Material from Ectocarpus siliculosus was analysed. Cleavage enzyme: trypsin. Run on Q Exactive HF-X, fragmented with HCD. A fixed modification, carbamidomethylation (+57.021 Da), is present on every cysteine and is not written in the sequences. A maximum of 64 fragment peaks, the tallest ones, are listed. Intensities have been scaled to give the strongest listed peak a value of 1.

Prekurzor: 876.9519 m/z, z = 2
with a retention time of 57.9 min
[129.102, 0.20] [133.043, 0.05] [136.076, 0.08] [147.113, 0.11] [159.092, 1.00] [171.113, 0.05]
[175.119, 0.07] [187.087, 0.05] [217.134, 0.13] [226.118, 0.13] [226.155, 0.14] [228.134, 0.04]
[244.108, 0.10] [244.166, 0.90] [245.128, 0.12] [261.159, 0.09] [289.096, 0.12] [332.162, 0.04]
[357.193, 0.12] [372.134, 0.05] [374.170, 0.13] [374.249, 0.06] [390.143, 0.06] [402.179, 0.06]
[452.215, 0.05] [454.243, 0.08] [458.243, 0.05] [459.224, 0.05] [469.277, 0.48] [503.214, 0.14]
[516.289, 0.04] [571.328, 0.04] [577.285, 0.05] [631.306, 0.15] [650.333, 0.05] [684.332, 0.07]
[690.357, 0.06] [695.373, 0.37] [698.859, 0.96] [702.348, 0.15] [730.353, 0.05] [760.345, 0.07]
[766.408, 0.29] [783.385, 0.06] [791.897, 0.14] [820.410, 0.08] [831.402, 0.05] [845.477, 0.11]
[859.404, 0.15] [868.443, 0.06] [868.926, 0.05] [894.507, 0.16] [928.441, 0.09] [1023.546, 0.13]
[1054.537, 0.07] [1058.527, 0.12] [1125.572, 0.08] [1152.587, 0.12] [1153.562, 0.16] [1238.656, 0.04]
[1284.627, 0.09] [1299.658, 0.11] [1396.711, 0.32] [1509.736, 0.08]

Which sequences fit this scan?
IGWPFEEKAPEPQPK
Certainty: 0.99

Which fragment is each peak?
147.11,y1
244.17,y2
469.28,y4
695.37,y6
766.41,y7
894.51,y8
1023.55,y9
1152.59,y10
1299.66,y11
650.33,y11^2+
1396.71,y12
698.86,y12^2+
791.90,y13^2+
820.41,y14^2+
171.11,b2
357.19,b3
454.24,b4
730.35,b6
859.40,b7
1058.53,b9
1284.63,b11
1509.74,b13
129.10,y1-H2O
226.16,y2-H2O
783.39,y13-NH3^2+
831.40,a7
868.44,precursor-NH3^2+
217.13,internal PF-CO
226.12,internal PQ
244.11,internal GW
245.13,internal PF
374.17,internal PFE
452.22,internal PEPQ
503.21,internal PFEE
631.31,internal PFEEK
702.35,internal PFEEKA
159.09,immonium W

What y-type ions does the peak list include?
y1, y2, y4, y6, y7, y8, y9, y10, y11, y12, y13 and y14.